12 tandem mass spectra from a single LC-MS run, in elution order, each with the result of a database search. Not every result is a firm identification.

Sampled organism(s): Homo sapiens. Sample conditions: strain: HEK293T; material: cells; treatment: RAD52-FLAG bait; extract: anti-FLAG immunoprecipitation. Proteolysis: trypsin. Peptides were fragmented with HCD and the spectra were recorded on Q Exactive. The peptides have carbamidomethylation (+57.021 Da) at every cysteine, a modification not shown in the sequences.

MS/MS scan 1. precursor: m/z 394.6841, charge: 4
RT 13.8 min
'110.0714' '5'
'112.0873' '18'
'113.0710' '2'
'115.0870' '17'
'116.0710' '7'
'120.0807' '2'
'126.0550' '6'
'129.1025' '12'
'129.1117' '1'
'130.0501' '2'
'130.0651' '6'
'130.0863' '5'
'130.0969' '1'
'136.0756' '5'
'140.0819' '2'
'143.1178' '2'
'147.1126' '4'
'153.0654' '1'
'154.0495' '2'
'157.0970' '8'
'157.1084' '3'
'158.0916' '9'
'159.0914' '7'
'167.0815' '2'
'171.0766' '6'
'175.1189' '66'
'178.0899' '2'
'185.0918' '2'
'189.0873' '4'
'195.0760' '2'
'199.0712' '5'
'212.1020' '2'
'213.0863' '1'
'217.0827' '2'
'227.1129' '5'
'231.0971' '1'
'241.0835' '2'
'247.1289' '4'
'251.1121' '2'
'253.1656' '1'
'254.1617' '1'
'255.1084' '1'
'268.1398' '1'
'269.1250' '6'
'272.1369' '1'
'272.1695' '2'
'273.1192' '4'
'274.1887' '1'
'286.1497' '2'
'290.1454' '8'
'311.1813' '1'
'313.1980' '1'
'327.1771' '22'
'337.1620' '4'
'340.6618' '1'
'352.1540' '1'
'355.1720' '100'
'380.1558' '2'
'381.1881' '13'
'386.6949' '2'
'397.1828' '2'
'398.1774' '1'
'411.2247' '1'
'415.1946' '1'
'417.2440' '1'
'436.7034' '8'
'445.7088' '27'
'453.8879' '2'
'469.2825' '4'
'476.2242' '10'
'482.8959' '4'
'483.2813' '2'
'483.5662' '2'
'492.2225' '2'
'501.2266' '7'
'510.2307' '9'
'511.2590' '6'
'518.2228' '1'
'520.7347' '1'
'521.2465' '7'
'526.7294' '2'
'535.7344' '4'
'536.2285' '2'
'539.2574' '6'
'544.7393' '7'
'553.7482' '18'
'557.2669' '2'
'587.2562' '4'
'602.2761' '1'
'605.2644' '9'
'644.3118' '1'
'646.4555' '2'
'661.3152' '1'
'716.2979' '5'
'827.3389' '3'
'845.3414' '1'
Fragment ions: immonium R-NH3 112.0873, int PS-CO 157.0970, y1-H2O 157.1084, y1-NH3 158.0916, immonium W 159.0914, int PS-H2O 167.0815, y1 175.1189, b3-H2O++ 178.0899, int PS 185.0918, a2 189.0873, b2-H2O 199.0712, b2 217.0827, int RP 254.1617, int ER-H2O 268.1398, y2-H2O 272.1369, y2-NH3 273.1192, int ER 286.1497, y2 290.1454, b3-H2O 355.1720, y5++ 381.1881, int EER-H2O 397.1828, int EER 415.1946, y6-H2O++ 436.7034, y6++ 445.7088, y10+++ 453.8879, y3 476.2242, y11+++ 482.8959, y7-H2O++ 501.2266, y7++ 510.2307, b5-H2O 539.2574, y8-H2O++ 544.7393, y8++ 553.7482, b5 557.2669, y4-H2O 587.2562, y9++ 602.2761, y4 605.2644
Putative peptide: ESRPSEEREWDR (confident)
Elemental formula: C64H98N22O25; Matched intensity: 65%; Order not fixed by the main ion series: none

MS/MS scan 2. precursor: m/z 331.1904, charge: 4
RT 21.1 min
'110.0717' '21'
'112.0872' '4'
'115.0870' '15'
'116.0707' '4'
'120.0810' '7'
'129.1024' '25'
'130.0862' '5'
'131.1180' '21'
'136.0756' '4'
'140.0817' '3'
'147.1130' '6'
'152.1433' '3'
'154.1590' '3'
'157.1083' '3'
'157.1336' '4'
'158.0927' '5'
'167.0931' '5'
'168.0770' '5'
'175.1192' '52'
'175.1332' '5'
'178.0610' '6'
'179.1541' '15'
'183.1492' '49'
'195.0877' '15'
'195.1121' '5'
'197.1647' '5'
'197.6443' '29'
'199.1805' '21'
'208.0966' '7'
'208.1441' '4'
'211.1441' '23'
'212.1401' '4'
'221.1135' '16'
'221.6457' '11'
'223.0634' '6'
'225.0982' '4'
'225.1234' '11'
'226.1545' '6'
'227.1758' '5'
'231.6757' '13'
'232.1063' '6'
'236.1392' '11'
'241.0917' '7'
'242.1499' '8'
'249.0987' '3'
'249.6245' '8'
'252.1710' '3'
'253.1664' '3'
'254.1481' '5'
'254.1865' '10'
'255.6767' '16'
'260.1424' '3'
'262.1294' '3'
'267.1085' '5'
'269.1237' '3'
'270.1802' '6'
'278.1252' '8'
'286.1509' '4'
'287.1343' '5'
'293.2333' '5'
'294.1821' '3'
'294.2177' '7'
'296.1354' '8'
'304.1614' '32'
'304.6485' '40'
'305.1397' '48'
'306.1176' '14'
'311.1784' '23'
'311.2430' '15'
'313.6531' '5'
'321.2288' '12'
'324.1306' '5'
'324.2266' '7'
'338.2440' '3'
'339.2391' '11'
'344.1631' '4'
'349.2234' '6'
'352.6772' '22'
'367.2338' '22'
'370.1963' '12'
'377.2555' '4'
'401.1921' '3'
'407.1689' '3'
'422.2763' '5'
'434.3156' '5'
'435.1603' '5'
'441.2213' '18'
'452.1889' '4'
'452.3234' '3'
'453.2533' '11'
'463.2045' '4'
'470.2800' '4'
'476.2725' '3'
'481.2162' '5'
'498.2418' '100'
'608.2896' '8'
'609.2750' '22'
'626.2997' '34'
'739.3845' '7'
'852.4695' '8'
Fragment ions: immonium H 110.0717, immonium R-NH3 112.0872, y1-H2O 157.1083, y1-NH3 158.0927, int GH-CO 167.0931, y1 175.1192, int PI-CO 183.1492, int GH 195.0877, int IL-CO 199.1805, int PI 211.1441, y3++ 221.1135, int KP 226.1545, int IL 227.1758, int LQ 242.1499, int HE-H2O 249.0987, y4++ 249.6245, b2 260.1424, int HE 267.1085, y2-H2O 286.1509, y2-NH3 287.1343, y2 304.1614, y5-H2O++ 304.6485, y5-NH3++ 305.1397, int GHE-H2O 306.1176, y5++ 313.6531, int GHE 324.1306, int PIL 324.2266, int KPI 339.2391, y6++ 370.1963, y3 441.2213, int QGHE 452.1889, int KPIL 452.3234, b4-NH3 453.2533, b4 470.2800, y4-NH3 481.2162, y4 498.2418, y5-H2O 608.2896, y5-NH3 609.2750, y5 626.2997, y6 739.3845, y7 852.4695
Putative peptide: MKPILLQGHER (confident)
Elemental formula: C58H100N18O15S; Matched intensity: 58%; Order not fixed by the main ion series: M1-K2, P3-I4

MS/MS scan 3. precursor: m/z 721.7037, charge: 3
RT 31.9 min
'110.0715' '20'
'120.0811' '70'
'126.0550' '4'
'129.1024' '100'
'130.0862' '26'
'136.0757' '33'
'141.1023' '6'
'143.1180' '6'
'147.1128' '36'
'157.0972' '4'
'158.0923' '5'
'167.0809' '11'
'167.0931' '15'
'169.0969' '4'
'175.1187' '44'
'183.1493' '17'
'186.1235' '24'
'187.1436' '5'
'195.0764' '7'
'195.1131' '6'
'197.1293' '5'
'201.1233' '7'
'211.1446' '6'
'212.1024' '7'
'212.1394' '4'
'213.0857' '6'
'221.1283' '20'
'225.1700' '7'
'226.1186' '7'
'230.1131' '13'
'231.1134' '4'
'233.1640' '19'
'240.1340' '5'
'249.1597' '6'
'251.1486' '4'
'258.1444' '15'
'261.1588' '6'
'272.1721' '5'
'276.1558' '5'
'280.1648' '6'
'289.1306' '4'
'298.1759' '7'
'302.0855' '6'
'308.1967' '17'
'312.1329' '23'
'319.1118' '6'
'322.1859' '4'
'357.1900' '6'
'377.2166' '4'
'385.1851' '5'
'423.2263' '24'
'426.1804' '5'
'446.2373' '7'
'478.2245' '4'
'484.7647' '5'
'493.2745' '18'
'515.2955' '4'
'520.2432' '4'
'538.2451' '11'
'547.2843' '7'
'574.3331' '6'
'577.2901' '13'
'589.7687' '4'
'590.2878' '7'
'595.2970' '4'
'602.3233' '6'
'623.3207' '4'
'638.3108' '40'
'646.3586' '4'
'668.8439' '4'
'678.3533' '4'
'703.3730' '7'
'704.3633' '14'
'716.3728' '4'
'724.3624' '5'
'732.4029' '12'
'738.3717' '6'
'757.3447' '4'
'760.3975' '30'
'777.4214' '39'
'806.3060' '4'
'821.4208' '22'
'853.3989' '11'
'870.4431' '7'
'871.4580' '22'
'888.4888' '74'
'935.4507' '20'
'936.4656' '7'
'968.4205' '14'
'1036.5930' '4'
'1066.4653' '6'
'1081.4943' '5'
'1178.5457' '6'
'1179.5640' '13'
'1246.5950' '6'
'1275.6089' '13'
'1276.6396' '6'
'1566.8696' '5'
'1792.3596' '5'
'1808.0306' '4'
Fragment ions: immonium F 120.0811, y1-H2O 129.1024, y1-NH3 130.0862, y1 147.1128, y2-H2O 258.1444, y2 276.1558, int PLS-H2O 280.1648, int PLS 298.1759, int PPL 308.1967, y3 423.2263, b10-NH3++ 484.7647, b10++ 493.2745, b5 515.2955, y4-H2O 520.2432, y4 538.2451, a6 574.3331, b6 602.3233, y11++ 638.3108, b7 703.3730, a8 732.4029, b8 760.3975, b9-NH3 871.4580, b9 888.4888, y8 968.4205, y9 1081.4943, y10 1178.5457, y11 1275.6089
Putative peptide: RLSSASTGKPPLSVEDDFEK (confident)
Elemental formula: C93H151N25O34; Matched intensity: 47%; Order not fixed by the main ion series: R1-A5, S13-D16

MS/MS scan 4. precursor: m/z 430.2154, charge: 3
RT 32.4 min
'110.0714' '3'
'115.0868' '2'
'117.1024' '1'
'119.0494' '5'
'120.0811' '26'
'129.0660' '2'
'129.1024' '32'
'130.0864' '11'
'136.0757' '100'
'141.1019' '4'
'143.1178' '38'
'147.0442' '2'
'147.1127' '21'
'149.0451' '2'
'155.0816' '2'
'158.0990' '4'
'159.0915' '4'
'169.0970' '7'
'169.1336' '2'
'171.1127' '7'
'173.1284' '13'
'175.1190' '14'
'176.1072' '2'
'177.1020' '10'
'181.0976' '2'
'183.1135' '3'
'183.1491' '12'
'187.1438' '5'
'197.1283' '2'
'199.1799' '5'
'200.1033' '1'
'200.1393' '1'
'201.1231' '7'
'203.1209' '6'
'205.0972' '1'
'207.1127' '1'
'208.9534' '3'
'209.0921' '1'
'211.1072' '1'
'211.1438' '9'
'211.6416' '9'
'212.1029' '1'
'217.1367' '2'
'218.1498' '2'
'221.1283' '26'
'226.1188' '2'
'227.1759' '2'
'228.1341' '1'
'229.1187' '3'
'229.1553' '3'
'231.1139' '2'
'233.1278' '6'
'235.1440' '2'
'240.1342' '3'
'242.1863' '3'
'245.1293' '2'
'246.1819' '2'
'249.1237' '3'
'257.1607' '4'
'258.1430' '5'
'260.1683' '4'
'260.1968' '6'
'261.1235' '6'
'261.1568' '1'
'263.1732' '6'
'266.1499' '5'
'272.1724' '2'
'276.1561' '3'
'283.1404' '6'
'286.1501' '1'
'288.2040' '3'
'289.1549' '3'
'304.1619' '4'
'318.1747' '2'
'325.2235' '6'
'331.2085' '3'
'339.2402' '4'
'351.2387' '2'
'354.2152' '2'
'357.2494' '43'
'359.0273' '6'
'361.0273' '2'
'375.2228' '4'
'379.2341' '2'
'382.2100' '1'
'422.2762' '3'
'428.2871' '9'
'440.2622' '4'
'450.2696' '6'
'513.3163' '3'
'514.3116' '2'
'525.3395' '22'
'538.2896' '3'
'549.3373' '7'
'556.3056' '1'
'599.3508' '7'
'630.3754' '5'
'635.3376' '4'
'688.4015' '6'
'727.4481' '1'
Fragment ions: y1-H2O 129.1024, y1-NH3 130.0864, y1 147.1127, b2 200.1033, y2-H2O 242.1863, y2 260.1968
Putative peptide: QAAQNECQVLK (possible); alternatively RTDPECTAPIK at M+1 (unlikely)
The fragments do not clearly separate these candidates.

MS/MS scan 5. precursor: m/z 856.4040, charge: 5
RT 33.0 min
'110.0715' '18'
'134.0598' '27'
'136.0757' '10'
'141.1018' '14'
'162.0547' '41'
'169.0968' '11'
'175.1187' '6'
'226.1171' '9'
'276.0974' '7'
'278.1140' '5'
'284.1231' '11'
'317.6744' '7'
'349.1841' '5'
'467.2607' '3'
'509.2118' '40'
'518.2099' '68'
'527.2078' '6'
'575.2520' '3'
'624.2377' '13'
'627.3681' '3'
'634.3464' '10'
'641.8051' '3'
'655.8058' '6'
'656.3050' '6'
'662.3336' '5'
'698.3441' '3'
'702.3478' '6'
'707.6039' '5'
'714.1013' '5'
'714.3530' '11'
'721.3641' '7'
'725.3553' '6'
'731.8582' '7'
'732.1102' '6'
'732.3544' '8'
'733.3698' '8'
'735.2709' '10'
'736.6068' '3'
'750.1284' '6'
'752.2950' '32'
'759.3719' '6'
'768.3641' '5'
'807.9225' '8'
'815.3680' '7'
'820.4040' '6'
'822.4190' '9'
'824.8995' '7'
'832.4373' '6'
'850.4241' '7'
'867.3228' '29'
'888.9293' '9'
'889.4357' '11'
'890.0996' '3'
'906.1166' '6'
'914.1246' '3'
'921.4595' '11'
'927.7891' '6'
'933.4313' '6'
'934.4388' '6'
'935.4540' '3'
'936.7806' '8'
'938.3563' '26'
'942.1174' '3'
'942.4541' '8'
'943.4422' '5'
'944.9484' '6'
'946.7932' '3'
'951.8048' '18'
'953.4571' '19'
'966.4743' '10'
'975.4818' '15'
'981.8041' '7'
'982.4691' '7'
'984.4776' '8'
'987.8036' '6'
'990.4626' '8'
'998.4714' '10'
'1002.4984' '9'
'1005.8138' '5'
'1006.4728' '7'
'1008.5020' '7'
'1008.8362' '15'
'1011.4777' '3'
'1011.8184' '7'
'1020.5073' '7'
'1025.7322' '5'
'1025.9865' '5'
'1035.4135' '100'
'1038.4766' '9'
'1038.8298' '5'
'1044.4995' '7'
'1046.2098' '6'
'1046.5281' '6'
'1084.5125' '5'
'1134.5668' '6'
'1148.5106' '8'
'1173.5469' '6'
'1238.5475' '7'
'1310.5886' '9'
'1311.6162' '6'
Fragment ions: immonium H 110.0715, immonium Y 136.0757, int PA-CO 141.1018, int PA 169.0968, y1 175.1187, int PQ 226.1171, b2 278.1140, int PAD 284.1231, y3 349.1841, int PQLQ 467.2607, y4 509.2118, y9++ 518.2099, int PADQD 527.2078, y5 624.2377, int PSRPSH 662.3336, y6-NH3 735.2709, y6 752.2950, y7 867.3228, y16-H2O++ 889.4357, b16-H2O++ 933.4313, y8 938.3563, b16++ 942.4541, y18++ 990.4626, b17++ 1006.4728, y9 1035.4135, y20++ 1084.5125, y10 1148.5106, b35+++ 1310.5886, b23-NH3++ 1311.6162
Putative peptide: YNSCRPNM(+15.99)ALGHPQLQQVTSPSRPSHAVIPADQDCSSR (probable)
Elemental formula: C176H281N59O60S3; Matched intensity: 47%; Order not fixed by the main ion series: Y1-N2, S3-Q16, T19-S20, P21-V28

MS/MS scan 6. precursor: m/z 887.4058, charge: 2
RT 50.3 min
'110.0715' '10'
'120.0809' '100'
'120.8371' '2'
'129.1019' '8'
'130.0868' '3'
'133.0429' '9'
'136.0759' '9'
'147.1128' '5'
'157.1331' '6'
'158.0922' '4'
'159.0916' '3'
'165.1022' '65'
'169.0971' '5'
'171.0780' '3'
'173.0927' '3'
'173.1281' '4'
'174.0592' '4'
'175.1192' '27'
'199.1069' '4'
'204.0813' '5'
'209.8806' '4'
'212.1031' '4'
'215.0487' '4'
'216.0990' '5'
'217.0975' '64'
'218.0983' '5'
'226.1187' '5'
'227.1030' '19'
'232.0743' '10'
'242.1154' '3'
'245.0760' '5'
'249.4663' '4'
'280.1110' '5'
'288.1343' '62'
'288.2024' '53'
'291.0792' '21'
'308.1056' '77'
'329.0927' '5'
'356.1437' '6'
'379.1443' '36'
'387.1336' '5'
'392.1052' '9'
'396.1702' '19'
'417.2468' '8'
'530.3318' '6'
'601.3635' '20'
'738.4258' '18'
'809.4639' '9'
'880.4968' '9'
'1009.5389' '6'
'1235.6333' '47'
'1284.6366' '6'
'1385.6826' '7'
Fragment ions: immonium H 110.0715, immonium F 120.0809, immonium C(cam) 133.0429, y1-NH3 158.0922, y1 175.1192, int PE-CO 199.1069, int CA-CO 204.0813, int PE 227.1030, int CA 232.0743, a2 280.1110, y2 288.2024, b2 308.1056, int PEE 356.1437, b3 379.1443, int CPE 387.1336, int CAC 392.1052, y3 417.2468, y4 530.3318, y5 601.3635, y6 738.4258, y7 809.4639, y8 880.4968, y9 1009.5389, y11 1235.6333
Putative peptide: FCACPEEAAHALELR (confident)
Elemental formula: C75H116N22O24S2; Matched intensity: 59%; Order not fixed by the main ion series: F1-C2, P5-E6

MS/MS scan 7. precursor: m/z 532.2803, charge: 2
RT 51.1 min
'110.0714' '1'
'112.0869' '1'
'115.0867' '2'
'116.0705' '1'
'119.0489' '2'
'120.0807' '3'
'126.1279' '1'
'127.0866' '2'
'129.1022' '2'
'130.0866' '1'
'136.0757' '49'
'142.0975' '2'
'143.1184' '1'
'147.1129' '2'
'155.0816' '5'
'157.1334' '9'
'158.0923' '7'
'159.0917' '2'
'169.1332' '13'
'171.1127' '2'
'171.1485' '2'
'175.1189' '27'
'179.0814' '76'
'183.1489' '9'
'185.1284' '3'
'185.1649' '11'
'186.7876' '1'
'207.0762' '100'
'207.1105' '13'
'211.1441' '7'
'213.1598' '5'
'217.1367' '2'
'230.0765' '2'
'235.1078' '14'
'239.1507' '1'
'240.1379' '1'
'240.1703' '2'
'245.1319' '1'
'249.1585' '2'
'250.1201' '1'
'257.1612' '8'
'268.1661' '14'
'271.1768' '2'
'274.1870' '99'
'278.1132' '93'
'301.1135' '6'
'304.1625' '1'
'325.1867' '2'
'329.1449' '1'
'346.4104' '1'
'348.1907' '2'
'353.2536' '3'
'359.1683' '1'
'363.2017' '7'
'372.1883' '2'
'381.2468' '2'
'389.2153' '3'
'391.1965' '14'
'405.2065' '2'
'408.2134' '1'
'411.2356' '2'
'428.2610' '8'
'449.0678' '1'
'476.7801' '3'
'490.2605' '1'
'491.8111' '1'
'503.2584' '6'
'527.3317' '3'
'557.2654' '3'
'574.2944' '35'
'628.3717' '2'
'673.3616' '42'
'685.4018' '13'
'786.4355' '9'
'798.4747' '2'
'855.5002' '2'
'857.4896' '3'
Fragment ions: y1-H2O 129.1022, y1-NH3 130.0866, immonium Y 136.0757, y1 147.1129, a2 250.1201, b2 278.1132, a3 363.2017, y3-NH3 372.1883, y3 389.2153, b3 391.1965, b4 490.2605, y5-NH3 557.2654, y5 574.2944, y6 673.3616, y7 786.4355
Putative peptide: YNLVQGQNK (possible); alternatively YNVLQGQNK (unlikely)
Two adjacent residues could be the other way round.

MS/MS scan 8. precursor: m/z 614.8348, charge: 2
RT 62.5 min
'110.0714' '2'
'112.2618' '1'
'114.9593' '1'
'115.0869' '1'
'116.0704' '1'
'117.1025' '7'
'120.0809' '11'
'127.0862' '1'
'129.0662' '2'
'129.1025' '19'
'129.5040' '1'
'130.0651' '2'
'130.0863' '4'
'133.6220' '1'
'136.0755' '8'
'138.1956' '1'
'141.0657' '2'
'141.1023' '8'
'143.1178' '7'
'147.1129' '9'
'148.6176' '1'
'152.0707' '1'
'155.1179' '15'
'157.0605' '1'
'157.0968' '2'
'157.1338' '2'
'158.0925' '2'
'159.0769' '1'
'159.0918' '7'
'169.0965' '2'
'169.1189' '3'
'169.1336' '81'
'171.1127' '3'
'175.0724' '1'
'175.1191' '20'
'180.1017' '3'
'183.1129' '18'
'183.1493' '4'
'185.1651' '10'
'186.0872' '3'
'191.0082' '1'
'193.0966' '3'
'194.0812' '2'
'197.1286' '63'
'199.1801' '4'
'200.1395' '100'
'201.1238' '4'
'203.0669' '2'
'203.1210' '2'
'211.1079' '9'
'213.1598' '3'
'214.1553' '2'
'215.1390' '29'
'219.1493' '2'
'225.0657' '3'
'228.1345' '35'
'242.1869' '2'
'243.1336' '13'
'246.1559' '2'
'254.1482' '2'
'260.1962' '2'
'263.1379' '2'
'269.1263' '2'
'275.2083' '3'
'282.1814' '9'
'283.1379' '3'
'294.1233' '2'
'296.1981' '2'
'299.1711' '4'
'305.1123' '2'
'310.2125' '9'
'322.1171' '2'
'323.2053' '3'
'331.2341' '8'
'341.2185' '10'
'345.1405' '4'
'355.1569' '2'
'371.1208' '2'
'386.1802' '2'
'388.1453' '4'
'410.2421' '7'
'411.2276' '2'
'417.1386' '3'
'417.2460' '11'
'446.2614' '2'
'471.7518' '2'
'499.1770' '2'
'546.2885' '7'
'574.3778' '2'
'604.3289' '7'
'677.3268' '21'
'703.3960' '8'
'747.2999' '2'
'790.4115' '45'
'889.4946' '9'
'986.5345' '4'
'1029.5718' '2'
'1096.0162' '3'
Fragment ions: y1-NH3 158.0925, y1 175.1191, a2 215.1390, b2 243.1336, int PVI 310.2125, y3 417.2460, y4 546.2885, y5 677.3268, y6 790.4115, y8 986.5345
Putative peptide: LEPVIMELER (confident)
Elemental formula: C54H93N13O17S; Matched intensity: 21%; Order not fixed by the main ion series: L1-E2, P3-V4, L8-E9

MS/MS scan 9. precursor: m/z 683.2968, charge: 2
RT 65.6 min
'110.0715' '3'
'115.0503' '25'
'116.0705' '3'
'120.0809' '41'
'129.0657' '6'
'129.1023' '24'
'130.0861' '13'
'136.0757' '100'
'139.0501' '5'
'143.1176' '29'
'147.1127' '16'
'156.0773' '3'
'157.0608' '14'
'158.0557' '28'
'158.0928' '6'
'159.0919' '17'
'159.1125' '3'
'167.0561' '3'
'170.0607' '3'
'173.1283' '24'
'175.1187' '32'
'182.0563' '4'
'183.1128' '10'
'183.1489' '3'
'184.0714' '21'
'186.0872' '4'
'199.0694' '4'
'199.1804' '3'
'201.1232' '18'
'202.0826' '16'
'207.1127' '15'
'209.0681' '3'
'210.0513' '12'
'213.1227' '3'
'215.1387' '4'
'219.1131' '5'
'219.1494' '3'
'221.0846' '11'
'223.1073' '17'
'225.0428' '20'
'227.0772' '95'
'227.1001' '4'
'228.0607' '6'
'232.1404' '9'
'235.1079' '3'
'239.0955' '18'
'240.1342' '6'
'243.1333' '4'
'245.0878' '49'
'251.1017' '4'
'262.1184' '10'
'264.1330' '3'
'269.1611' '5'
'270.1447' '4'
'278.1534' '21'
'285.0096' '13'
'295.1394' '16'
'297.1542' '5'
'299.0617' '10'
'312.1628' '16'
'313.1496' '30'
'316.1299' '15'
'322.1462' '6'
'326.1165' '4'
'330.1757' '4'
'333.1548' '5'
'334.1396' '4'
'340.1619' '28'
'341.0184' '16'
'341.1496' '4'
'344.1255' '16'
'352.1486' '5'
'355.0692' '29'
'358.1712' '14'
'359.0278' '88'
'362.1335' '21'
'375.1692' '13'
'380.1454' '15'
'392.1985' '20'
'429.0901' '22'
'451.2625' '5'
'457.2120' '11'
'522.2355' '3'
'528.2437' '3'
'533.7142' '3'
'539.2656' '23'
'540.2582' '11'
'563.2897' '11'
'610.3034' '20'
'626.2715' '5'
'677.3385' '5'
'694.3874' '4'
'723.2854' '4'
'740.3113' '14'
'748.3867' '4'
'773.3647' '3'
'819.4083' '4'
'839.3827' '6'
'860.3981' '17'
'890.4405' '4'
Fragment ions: immonium F 120.0809, immonium Y 136.0757, y1-NH3 158.0928, y1 175.1187, b2-H2O 199.0694, y2 232.1404, a3 352.1486, b3-H2O 362.1335, b3 380.1454, y7 839.3827
Putative peptide: (+42.01)-SSYFVNSFCGR (confident)
Elemental formula: C60H84N16O19S; Matched intensity: 17%; Order not fixed by the main ion series: S1-Y3, V5-C9

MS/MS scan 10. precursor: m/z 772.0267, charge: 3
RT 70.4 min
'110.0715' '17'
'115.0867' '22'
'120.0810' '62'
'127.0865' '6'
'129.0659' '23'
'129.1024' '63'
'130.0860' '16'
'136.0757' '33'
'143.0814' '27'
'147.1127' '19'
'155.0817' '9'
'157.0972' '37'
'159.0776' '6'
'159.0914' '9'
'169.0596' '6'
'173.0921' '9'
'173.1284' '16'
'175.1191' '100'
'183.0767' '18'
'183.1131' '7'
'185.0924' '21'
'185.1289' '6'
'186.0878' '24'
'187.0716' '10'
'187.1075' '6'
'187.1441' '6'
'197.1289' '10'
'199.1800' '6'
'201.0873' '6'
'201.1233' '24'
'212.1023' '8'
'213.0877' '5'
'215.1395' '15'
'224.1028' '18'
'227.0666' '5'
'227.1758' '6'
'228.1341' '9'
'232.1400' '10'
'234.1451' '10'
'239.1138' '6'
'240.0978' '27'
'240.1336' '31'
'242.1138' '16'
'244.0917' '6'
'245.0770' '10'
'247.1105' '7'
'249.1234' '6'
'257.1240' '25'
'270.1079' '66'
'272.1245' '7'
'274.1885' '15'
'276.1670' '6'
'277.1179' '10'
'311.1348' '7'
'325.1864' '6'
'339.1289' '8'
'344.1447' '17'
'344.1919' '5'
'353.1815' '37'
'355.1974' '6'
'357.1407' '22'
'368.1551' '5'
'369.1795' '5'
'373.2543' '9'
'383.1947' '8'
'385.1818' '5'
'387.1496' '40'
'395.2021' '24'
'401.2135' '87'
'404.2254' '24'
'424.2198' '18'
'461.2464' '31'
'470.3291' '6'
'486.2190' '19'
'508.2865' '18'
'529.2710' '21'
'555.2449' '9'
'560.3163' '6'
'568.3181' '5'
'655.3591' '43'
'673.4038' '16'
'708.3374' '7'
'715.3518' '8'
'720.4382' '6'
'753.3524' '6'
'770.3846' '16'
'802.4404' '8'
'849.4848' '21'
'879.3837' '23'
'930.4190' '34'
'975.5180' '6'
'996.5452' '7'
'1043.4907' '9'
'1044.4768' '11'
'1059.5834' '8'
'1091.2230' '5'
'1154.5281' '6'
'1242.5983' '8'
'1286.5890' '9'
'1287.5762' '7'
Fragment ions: immonium F 120.0810, immonium Y 136.0757, a2 157.0972, y1 175.1191, b2 185.0924, b3-H2O 224.1028, y2 232.1400, b3 242.1138, int PGD 270.1079, b4-H2O 339.1289, b4 357.1407, int PGDL 383.1947, y3 395.2021, y4 508.2865, y5 655.3591, b8-H2O 753.3524, y6 770.3846, y7 930.4190, y8 1043.4907, y9-NH3 1154.5281, y10 1286.5890
Putative peptide: SPGDLTAEEKDQICDFLYGR (confident)
Elemental formula: C99H152N26O36S; Matched intensity: 34%; Order not fixed by the main ion series: S1-P2, L5-K10, D11-Q12

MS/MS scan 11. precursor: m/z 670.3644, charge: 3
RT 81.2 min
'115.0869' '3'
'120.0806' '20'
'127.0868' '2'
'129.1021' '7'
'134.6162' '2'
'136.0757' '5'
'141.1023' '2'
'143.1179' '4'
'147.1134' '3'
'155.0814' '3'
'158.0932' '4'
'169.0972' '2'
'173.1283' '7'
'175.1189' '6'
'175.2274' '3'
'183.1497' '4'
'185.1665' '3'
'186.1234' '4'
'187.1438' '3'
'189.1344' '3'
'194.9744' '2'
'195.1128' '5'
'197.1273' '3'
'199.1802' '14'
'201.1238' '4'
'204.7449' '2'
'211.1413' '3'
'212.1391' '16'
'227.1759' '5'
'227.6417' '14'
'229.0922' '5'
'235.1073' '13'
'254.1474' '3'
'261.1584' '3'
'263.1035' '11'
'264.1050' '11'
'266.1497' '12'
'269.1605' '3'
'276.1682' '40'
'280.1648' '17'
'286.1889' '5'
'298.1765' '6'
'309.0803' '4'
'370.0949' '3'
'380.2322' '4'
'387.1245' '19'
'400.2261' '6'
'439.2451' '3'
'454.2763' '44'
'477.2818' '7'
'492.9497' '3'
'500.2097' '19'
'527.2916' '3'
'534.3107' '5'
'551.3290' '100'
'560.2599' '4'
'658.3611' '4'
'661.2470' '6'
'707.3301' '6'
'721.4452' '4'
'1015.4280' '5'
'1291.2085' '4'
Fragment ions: no assignments
Putative peptide: unassigned

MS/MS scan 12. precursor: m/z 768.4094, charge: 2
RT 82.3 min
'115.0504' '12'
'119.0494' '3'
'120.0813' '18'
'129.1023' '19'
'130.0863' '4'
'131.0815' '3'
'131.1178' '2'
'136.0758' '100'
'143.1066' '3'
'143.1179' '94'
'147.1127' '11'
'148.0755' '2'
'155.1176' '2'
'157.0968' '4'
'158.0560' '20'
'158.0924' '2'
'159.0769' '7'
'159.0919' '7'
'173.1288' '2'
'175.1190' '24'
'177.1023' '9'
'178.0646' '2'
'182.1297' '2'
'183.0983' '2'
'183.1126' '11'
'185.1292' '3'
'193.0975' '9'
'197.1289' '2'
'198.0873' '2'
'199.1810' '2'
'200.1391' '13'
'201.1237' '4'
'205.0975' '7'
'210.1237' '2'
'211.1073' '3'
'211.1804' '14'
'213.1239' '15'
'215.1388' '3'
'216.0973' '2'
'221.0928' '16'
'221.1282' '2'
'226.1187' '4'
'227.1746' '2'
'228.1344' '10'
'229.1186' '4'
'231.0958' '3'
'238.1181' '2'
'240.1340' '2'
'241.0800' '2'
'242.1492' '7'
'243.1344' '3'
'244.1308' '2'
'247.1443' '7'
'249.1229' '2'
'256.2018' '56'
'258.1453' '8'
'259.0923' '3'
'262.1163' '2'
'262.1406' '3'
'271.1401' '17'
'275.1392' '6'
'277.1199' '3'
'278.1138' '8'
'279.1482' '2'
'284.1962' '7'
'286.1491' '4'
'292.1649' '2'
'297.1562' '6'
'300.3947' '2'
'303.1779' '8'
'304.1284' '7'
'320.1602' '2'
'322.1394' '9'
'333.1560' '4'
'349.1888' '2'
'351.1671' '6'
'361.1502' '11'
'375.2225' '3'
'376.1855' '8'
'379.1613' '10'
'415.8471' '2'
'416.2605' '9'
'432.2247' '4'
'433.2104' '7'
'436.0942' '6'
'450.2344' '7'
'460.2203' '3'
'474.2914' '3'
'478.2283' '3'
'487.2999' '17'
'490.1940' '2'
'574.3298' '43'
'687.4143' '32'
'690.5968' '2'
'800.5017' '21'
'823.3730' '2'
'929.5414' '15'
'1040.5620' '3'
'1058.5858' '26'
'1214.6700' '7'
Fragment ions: a2 131.0815, immonium Y 136.0758, y1-NH3 158.0924, b2 159.0769, y1 175.1190, int GYG 278.1138, y2-NH3 286.1491, y2 303.1779, b3-H2O 304.1284, int YGV 320.1602, b3 322.1394, a4 351.1671, b4-H2O 361.1502, b4 379.1613, y3 416.2605, a5 450.2344, b5-H2O 460.2203, b5 478.2283, y4 487.2999, y5 574.3298, y6 687.4143, y7 800.5017, y8 929.5414, y9-H2O 1040.5620, y9 1058.5858, y11 1214.6700
Putative peptide: TGYGVEELISALQR (confident)
Elemental formula: C67H110N18O23; Matched intensity: 42%; Order not fixed by the main ion series: T1-G2